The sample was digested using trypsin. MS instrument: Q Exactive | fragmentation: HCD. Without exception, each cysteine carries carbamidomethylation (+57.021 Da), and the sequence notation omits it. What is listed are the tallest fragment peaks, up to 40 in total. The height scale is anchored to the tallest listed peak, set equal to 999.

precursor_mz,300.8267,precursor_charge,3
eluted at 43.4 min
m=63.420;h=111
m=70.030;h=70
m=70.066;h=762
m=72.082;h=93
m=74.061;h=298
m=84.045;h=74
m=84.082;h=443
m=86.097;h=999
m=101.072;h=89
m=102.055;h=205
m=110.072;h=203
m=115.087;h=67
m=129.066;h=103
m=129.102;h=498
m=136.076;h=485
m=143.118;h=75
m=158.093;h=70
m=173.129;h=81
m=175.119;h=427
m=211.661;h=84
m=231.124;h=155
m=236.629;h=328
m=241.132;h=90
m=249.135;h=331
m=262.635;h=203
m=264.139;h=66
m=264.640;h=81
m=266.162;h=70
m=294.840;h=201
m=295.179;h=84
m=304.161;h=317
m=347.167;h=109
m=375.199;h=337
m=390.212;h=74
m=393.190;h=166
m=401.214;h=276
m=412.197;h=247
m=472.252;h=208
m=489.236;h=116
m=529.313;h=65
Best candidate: KHYPAER (confidence 0.90)
PTMs: none
Bond coverage: 5 of 6
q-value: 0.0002
Order not shown by the fragments: K1-H2
Peak annotations: immonium P = 70.066, immonium E-H2O = 84.045, immonium K-NH3 = 84.082, immonium E = 102.055, immonium H = 110.072, immonium Y = 136.076, y1-NH3 = 158.093, y1 = 175.119, y4^2 = 236.629, b2-NH3 = 249.135, b2 = 266.162, y2 = 304.161, y3 = 375.199, b3-NH3 = 412.197, y4 = 472.252